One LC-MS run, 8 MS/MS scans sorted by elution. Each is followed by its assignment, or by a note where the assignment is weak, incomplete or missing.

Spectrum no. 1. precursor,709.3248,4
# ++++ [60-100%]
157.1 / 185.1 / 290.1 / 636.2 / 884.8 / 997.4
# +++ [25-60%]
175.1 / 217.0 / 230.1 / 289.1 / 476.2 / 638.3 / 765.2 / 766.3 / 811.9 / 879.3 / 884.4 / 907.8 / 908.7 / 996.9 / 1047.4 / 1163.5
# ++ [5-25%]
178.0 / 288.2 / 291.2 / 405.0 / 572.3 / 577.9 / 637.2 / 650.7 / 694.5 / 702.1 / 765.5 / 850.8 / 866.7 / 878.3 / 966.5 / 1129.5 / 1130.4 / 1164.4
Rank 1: LATDLTKVN(deam)KEC(cam)C(cam)HGDLLEC(cam)ADDR
Assignment confidence: highly likely
Modified residues: deamidation on N9, carbamidomethylation on C12, carbamidomethylation on C13 and carbamidomethylation on C20; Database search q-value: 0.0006; Protein: Albumin (Alb, P07724)
Assigned peaks: 157.1 [a2+ or y1-H2O+], 175.1 [y1+], 185.1 [b2+], 290.1 [y2+], 405.0 [y3+], 476.2 [y4+], 636.2 [y5+], 637.2 [y5+ 13C], 650.7 [y11++], 765.2 [y6+], 878.3 [y7+], 884.4 [y22+++], 907.8 [y23+++], 997.4 [y16++], 1163.5 [y10+], 1164.4 [y10+ 13C]

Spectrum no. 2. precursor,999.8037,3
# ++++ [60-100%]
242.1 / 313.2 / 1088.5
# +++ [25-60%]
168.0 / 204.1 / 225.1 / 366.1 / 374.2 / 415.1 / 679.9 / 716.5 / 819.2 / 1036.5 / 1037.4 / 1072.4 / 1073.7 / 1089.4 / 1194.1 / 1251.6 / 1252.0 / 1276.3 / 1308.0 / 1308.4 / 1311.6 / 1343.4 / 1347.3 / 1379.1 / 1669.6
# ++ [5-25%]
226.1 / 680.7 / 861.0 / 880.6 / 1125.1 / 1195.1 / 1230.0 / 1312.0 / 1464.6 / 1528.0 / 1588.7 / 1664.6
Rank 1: LQAALDNEAGGRPAM(ox)EPGN(deam)GSLDLGGDAAGR
Assignment confidence: about even
Assigned peaks: 225.1 [b2-NH3+], 242.1 [b2+], 313.2 [b3+], 366.1 [b4-H2O+], 374.2 [y4+], 716.5 [y8+], 1036.5 [y22++], 1072.4 [y23++], 1088.5 [y12+], 1089.4 [y12+ 13C], 1308.0 [y27++], 1343.4 [y28++], 1379.1 [y29++]

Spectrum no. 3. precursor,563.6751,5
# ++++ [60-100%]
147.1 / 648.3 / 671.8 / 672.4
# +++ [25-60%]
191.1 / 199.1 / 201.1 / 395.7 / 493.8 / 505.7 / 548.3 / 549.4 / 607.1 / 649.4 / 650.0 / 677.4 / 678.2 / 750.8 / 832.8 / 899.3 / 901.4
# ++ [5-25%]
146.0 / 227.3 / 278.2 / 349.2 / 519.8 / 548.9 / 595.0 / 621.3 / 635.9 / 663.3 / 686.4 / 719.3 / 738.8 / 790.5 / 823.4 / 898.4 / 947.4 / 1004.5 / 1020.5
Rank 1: MSGN(deam)GRELGEHGLYEYTELKTVAMK
Assignment confidence: about even
Other possibilities: MSGNGR(cit)ELGEHGLYEYTELKTVAMK (less likely)
The peaks do not settle the modification site.
Assigned peaks for the leading candidate: 147.1 [y1+], 191.1 [a2+], 201.1 [b2-H2O+], 278.2 [y2+], 349.2 [y3+], 395.7 [y7++], 549.4 [y5+], 595.0 [y15+++], 677.4 [y6+], 738.8 [y12++], 790.5 [y7+], 823.4 [y14++], 1020.5 [y9+]

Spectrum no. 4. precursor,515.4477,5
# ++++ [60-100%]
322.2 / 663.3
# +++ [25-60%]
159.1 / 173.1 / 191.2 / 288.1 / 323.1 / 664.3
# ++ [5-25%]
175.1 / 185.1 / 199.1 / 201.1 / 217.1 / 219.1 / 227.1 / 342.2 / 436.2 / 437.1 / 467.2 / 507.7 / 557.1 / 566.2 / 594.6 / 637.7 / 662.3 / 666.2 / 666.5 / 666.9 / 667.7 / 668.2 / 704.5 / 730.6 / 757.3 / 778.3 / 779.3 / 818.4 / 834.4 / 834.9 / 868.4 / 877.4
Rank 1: GTFASLSELHC(cam)DKLHVDPEN(deam)FR
Assignment confidence: almost certain
Modified residues: carbamidomethylation on C11 and deamidation on N20; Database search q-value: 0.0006
Assigned peaks: 159.1 [b2+], 175.1 [y1+], 219.1 [y3++], 288.1 [b3-H2O+], 322.2 [y2+], 436.2 [a5+], 437.1 [y3+], 507.7 [y8++], 566.2 [y4+], 594.6 [y14+++], 663.3 [y5+], 778.3 [y6+], 779.3 [y6+ 13C], 834.4 [y13++], 877.4 [y7+]

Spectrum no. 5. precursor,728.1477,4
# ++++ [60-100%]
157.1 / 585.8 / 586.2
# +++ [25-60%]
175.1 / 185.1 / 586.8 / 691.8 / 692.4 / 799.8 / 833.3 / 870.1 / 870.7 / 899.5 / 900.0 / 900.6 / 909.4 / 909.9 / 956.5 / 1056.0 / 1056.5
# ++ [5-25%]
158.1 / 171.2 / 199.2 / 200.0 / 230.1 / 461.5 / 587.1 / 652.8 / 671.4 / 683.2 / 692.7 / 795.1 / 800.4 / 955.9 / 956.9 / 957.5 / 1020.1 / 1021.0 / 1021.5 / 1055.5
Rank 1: ALTQDDGVAKLSINTPN(deam)SRQPLTITVR
Assignment confidence: more likely than not
Other possibilities: ALTQDDGVAKLSIN(deam)TPNSRQPLTITVR (less likely); ALTQDDGVAKLSINTPNSRQ(deam)PLTITVR (less likely)
The peaks do not settle the modification site.
Assigned peaks for the leading candidate: 157.1 [a2+ or y1-H2O+], 175.1 [y1+], 185.1 [b2+], 585.8 [y10++], 683.2 [b7-H2O+ or y12-H2O++], 691.8 [y12++], 799.8 [y14++], 800.4 [b8+], 870.7 [b17++], 899.5 [y16++], 909.4 [y25+++], 956.5 [y17++], 1020.1 [y18++], 1055.5 [y19++], 1056.5 [b20++]

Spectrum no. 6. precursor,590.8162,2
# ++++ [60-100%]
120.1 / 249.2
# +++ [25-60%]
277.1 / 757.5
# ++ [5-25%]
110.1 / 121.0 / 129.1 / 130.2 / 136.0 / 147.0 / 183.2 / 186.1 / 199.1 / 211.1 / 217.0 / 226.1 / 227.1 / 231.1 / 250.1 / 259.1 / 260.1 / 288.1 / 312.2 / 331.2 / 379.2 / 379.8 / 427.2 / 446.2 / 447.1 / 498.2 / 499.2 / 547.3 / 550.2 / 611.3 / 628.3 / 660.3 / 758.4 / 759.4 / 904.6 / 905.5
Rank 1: EFFPLTN(deam)AIK
Assignment confidence: almost certain
Modified residues: deamidation on N7; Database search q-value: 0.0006; Protein: Chitinase-3-like protein 1 (Chi3l1, Q61362)
Assigned peaks: 120.1 [imm(F)], 129.1 [y1-H2O+], 147.0 [y1+], 249.2 [a2+], 259.1 [b2-H2O+], 277.1 [b2+], 331.2 [y3+], 379.2 [y7++], 446.2 [y4+], 547.3 [y5+], 660.3 [y6+], 757.5 [y7+], 758.4 [y7+ 13C], 904.6 [y8+], 905.5 [y8+ 13C]

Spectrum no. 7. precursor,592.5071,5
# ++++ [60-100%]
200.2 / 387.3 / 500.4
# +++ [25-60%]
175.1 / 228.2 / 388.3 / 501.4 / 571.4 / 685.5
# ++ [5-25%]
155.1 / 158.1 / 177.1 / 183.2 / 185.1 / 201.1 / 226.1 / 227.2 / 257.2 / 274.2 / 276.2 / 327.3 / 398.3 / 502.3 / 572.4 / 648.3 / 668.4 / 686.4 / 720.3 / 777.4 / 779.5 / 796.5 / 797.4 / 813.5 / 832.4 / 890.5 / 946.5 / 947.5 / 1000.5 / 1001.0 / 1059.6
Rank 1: NLVKTN(deam)C(cam)DLYEKLGEYGFQNAILVR
Assignment confidence: highly likely
Modified residues: deamidation on N6 and carbamidomethylation on C7; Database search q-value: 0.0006; Protein: Albumin (Alb, P07724)
Assigned peaks: 158.1 [y1-NH3+], 175.1 [y1+], 200.2 [a2+], 228.2 [b2+], 257.2 [y2-NH3+], 274.2 [y2+], 327.3 [b3+], 387.3 [y3+], 388.3 [y3+ 13C], 500.4 [y4+], 501.4 [y4+ 13C], 571.4 [y5+], 572.4 [y5+ 13C], 648.3 [b16+++], 668.4 [y6-NH3+], 685.5 [y6+], 686.4 [y6+ 13C], 796.5 [y7-NH3+], 797.4 [y7-NH3+ 13C], 813.5 [y7+], 946.5 [b8+], 947.5 [b8+ 13C], 1059.6 [b9+]

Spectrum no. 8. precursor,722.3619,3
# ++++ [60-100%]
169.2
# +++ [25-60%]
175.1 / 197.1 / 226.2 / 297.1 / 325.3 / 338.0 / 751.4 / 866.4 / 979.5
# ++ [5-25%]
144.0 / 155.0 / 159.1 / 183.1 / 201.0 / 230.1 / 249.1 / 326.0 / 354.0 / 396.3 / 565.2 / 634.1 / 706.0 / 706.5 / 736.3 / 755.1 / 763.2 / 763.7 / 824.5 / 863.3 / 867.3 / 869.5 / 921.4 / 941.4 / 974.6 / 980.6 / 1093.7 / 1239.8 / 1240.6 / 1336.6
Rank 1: AGPVVTDN(deam)GNFILDWKFDR
Assignment confidence: highly likely
Other possibilities: AGPVVTDNGN(deam)FILDWKFDR (less likely)
The peaks do not settle the modification site.
Modified residues: deamidation on N8; Protein: Ribose-5-phosphate isomerase (Rpia, P47968)
Assigned peaks for the leading candidate: 159.1 [imm(W)], 175.1 [y1+], 226.2 [b3+], 325.3 [b4+], 396.3 [a5+], 565.2 [y4+], 706.0 [y11++], 751.4 [y5+], 763.7 [y12++], 866.4 [y6+], 867.3 [y6+ 13C], 921.4 [y15++], 979.5 [y7+], 980.6 [y7+ 13C], 1239.8 [y9+], 1336.6 [y10-NH3+]

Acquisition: Sample organism: Mus musculus. Enzyme used for proteolysis: trypsin. Fragment masses are of low resolution, good to about 0.5 m/z.